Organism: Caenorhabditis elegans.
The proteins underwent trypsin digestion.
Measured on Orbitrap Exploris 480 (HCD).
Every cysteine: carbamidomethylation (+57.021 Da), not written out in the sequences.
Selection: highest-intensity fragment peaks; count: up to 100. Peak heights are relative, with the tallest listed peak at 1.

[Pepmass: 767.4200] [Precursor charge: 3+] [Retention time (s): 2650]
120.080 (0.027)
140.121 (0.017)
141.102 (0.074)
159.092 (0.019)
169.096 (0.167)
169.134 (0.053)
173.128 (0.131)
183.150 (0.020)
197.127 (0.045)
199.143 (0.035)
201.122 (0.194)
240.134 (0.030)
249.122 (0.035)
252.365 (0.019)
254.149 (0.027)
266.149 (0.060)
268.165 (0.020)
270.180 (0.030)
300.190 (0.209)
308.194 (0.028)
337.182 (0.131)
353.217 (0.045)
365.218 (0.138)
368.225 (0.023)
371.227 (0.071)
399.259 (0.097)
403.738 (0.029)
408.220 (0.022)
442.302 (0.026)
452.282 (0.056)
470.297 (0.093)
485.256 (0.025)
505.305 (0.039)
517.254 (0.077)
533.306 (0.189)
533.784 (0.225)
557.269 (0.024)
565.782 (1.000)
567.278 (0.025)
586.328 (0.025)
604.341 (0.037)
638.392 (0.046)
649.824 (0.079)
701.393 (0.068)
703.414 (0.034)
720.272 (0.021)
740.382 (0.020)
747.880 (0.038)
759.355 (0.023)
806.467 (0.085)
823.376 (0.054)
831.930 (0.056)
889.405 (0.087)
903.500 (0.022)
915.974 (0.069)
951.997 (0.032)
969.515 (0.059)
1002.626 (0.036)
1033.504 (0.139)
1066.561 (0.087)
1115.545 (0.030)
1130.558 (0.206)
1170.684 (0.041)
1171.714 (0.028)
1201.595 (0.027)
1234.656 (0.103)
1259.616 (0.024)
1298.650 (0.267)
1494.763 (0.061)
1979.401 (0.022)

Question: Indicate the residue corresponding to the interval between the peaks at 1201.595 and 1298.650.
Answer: The difference is 97.055, which corresponds to proline (P), residue mass 97.053.

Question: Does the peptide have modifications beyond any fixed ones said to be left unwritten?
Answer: Yes, the following: oxidation on M19.

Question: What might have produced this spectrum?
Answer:
#1 TVVVAPAPAPVPAPPIANM(+15.99)TSQR [almost certain, 99%]

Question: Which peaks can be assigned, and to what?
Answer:
int AP-CO 141.102
int AP 169.096
int PV-CO 169.134
a2 173.128
int PV 197.127
int VV 199.143
b2 201.122
int APA 240.134
int PAP 266.149
int VAP 268.165
int VVA 270.180
b3 300.190
int PPI 308.194
int PAPV 365.218
b4 399.259
a5 442.302
b5-H2O 452.282
b5 470.297
y9-CH4SO²⁺ 485.256
y9²⁺ 517.254
int PAPAPV 533.306
y10-CH4SO²⁺ 533.784
y10-NH3²⁺ 557.269
y10²⁺ 565.782
y12²⁺ 649.824
y14²⁺ 747.880
b9 806.467
y7 823.376
y16²⁺ 831.930
y18²⁺ 915.974
y9 1033.504
y10-CH4SO 1066.561
y10 1130.558
b13 1170.684
y11 1201.595
y12-CH4SO 1234.656
y12 1298.650
y14 1494.763